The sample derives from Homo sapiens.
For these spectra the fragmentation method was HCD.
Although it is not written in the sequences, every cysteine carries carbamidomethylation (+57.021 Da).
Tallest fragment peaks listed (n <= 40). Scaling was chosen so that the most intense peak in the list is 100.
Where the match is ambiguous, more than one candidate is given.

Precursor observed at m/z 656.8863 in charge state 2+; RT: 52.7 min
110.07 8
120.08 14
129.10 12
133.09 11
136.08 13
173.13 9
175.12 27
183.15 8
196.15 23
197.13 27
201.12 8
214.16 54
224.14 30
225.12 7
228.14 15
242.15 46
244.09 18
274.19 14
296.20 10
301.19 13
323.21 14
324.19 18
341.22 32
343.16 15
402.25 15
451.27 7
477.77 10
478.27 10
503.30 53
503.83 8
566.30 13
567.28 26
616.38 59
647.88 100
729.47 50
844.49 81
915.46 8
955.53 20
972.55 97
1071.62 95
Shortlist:
1. QLVQDLLTQVR, probability 0.99
Modifications: none
Precursor error: +5.3 ppm
Intensity explained: 84%
Taxon: Homo sapiens
Residues the ladder does not order: Q1-L2
Explained peaks: parent-H2O 2+ 647.88, y8 972.55, y9 1071.62, y7 844.49, y5 616.38, a2 214.16, y4 503.30, y6 729.47, b2 242.15, b3 341.22, b2-H2O 224.14, y1 175.12, b5-NH3 567.28, y8-NH3 955.53, b3-NH3 324.19, QD internal 244.09, y3 402.25, VQ internal 228.14, VQD internal 343.16, b3-H2O 323.21, y2 274.19, b5-H2O 566.30, y8-H2O 2+ iso1 478.27, y8-H2O 2+ 477.77, b2-NH3 225.12, b4-H2O 451.27